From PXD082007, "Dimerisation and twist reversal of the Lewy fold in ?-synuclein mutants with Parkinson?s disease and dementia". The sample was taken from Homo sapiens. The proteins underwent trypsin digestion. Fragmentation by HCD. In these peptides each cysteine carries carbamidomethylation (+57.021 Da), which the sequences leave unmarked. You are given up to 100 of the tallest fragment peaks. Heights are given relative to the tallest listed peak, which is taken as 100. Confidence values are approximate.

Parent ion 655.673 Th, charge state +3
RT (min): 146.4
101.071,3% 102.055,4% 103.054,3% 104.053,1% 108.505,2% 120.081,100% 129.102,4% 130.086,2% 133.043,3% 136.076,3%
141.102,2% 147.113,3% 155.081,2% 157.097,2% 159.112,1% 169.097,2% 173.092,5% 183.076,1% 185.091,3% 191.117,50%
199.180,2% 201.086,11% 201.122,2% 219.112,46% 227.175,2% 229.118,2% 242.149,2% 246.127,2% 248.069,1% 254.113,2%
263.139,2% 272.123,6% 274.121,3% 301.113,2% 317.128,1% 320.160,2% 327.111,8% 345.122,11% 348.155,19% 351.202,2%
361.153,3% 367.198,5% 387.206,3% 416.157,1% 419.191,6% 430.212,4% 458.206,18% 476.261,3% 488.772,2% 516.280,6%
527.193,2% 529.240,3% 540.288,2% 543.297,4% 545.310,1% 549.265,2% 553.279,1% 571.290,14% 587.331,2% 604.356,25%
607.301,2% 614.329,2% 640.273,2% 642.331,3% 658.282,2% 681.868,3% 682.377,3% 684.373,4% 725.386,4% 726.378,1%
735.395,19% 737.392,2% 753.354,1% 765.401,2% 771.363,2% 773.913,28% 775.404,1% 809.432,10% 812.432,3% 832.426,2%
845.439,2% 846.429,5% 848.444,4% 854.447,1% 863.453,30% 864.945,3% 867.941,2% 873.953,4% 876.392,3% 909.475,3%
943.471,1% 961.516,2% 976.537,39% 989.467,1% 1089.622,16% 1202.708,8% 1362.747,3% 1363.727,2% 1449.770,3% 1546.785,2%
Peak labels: 101.071 (immonium Q) | 102.055 (immonium E) | 104.053 (immonium M) | 120.081 (immonium F) | 129.102 (y1-18) | 130.086 (y1-17) | 133.043 (immonium C(cam)) | 141.102 (int(AP-28)) | 147.113 (y1) | 157.097 (int(PS-28)) | 169.097 (int(AP)) | 173.092 (int(AE-28)) | 183.076 (int(AE-18)) | 185.091 (int(PS)) | 191.117 (a2) | 199.180 (int(LI-28)) | 201.086 (int(AE)) | 219.112 (b2) | 227.175 (int(LI)) | 242.149 (int(IQ)) | 246.127 (int(CL-28)) | 248.069 (int(SC)) | 254.113 (int(AEA-18)) | 272.123 (int(AEA)) | 274.121 (int(CL)) | 320.160 (a3) | 327.111 (int(PSC-18)) | 345.122 (int(PSC)) | 348.155 (b3) | 351.202 (y3) | 361.153 (int(SCL)) | 387.206 (int(CLI)) | 416.157 (int(APSC)) | 419.191 (b4) | 458.206 (int(PSCL)) | 488.772 (y8^2) | 545.310 (y9^2) | 571.290 (int(PSCLI)) | 587.331 (y5-17) | 604.356 (y5) | 681.868 (y11^2) | 684.373 (int(PSCLII)) | 725.386 (y12^2) | 735.395 (y6) | 765.401 (y13-17^2) | 773.913 (y13^2) | 809.432 (y14^2) | 846.429 (y7-17) | 863.453 (y7) | 864.945 (y15-18^2) | 873.953 (y15^2) | 876.392 (b8) | 909.475 (y16^2) | 976.537 (y8) | 989.467 (b9) | 1089.622 (y9) | 1202.708 (y10) | 1362.747 (y11) | 1449.770 (y12)
Rank 1: FAEAPSCLIIQMPRFGK
Confidence in the match: 0.99
Close rivals: -
Modifications: only the fixed ones | Chemical formula: C89H141N23O23S2 | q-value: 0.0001 | From protein: Ubiquitin carboxyl-terminal hydrolase CYLD (CYLD, Q9NQC7) | Location: 745-761 | Species: Homo sapiens | Precursor neutral mass: 1963.997 Da | Residues the ladder does not order: P13-R14, F15-G16